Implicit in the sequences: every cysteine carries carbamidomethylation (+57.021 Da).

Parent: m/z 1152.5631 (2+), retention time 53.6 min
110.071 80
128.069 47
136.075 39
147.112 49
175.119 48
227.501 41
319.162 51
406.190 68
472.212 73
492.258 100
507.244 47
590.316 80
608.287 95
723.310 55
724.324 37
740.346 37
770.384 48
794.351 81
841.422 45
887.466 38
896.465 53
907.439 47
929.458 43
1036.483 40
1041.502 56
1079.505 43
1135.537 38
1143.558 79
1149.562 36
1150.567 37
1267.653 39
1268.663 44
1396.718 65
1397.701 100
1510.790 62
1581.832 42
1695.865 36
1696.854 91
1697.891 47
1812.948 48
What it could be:
#1 AREDAQVAAEILEIADTTSGDK selected as M+1 0.55
#2 none of these 0.45
Neutral mass: 2303.112 Da (M+1 peak)
Peak annotations:
110.071 80 n/a
128.069 47 n/a
136.075 39 n/a
147.112 49 y1
175.119 48 n/a
227.501 41 n/a
319.162 51 y3
406.190 68 y4
472.212 73 b4
492.258 100 n/a
507.244 47 y5
590.316 80 n/a
608.287 95 y6
723.310 55 y7
724.324 37 n/a
740.346 37 n/a
770.384 48 b7
794.351 81 y8
841.422 45 b8
887.466 38 n/a
896.465 53 n/a
907.439 47 y9
929.458 43 n/a
1036.483 40 y10
1041.502 56 b10
1079.505 43 n/a
1135.537 38 n/a
1143.558 79 precursor-NH3++
1149.562 36 y11
1150.567 37 y11 iso1
1267.653 39 b12
1268.663 44 b12 iso1
1396.718 65 b13
1397.701 100 n/a
1510.790 62 n/a
1581.832 42 n/a
1695.865 36 b16
1696.854 91 b16 iso1
1697.891 47 n/a
1812.948 48 n/a

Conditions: Organism of origin: Bos taurus. Experimental condition: strain: Holstein; material: rumen epithelium. The enzyme used for digestion was trypsin. Fragmentation: HCD; instrument: Q Exactive HF.